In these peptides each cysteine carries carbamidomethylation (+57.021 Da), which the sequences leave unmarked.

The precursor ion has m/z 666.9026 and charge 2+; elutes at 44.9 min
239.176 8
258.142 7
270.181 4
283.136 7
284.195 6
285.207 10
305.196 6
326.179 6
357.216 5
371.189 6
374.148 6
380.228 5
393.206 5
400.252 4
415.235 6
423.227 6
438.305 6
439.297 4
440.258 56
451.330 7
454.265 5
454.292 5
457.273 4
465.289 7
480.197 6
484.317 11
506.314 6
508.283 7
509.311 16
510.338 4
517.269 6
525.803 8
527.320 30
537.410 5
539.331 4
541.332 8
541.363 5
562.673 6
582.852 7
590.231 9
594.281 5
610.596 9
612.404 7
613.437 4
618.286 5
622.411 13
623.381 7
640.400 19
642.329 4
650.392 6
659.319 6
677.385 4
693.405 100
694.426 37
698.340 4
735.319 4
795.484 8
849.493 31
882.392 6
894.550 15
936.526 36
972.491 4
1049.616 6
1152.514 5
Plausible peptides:
#1 GLLLSGVPGVPPAR, probability 99%
PTMs: none
Theoretical neutral mass: 1331.7925 Da
Error: -1.4 ppm
Explained intensity: 46%
Backbone bonds with an ion: 7 of 13
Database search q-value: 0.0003
From protein: Alanine dehydrogenase (CCNA_03689, A0A0H3CC84)
Organism: Caulobacter vibrioides
Specificity: one end was not made by the enzyme
Order not fixed by the main ion series: G1-L3, P8-G9, P11-R14
Marked peaks:
440.258	y4
539.331	y5
693.405	y7
849.493	y9
936.526	y10
1049.616	y11
284.195	b3
484.317	b5
541.332	b6
640.400	b7
326.179	y3-NH3
423.227	y4-NH3
612.404	a7
258.142	int(LSG)
357.216	int(LSGV)

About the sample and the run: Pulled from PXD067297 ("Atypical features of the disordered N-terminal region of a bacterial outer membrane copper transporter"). The sample under study is from Caulobacter vibrioides NA1000. The protease here was trypsin. Instrument for these spectra: timsTOF Pro.